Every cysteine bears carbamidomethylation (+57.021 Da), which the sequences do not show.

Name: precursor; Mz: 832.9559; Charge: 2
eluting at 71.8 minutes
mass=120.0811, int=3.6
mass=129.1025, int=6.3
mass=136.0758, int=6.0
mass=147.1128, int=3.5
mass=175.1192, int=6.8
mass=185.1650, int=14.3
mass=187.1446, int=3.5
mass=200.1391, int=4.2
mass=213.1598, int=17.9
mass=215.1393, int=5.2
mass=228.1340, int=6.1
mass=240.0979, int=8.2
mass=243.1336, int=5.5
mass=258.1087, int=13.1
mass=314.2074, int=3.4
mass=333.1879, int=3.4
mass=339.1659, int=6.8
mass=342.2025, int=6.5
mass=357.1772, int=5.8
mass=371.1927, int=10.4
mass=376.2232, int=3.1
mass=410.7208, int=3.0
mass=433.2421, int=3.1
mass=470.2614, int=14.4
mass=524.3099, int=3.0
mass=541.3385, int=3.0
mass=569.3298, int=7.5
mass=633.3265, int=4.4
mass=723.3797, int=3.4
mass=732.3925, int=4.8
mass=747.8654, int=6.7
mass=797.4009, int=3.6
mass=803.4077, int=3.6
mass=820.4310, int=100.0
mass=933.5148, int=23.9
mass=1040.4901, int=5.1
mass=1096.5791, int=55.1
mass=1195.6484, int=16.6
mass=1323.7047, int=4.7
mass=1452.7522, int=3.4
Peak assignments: 175.1192 is y1 +R, 333.1879 is y3 +SA, 723.3797 is y7, 820.4310 is y8 +P, 410.7208 is y8²⁺, 933.5148 is y9 +L, 1096.5791 is y10 +Y, 1195.6484 is y11 +V, 1323.7047 is y12 +Q, 1452.7522 is y13 +E, 213.1598 is b2 +VL, 342.2025 is b3 +E, 470.2614 is b4 +Q, 569.3298 is b5 +V, 732.3925 is b6 +Y, 803.4077 is y8-NH3, 185.1650 is a2, 314.2074 is a3, 541.3385 is a5, 200.1391 is int. QV-CO, 215.1393 is int. LE-CO, 228.1340 is int. QV, 240.0979 is int. EQ-H2O, 243.1336 is int. LE, 258.1087 is int. EQ, 339.1659 is int. EQV-H2O, 357.1772 is int. EQV, 371.1927 is int. LEQ, 376.2232 is int. VYL, 136.0758 is imm(Y)
Peptide candidates:
* VLEQVYLPGGYISAR, 99%
Monoisotopic mass: 1663.8934 Da
Precursor mass error: +2.3 ppm
Explained intensity: 90%
Backbone bonds with an ion: 9 of 14
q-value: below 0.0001
Protein's organism: Myxococcus xanthus
Measured neutral mass: 1663.897 Da
Residues the ladder does not order: V1-L2, G9-I12, S13-A14

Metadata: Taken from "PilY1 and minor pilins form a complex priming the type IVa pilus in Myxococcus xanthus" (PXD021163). The sample material stems from Myxococcus xanthus DK 1622. Conditions of this sample: strain: DK1622 derivative. The peptides come from proteins digested with trypsin. Measurements were performed with Q Exactive as the instrument.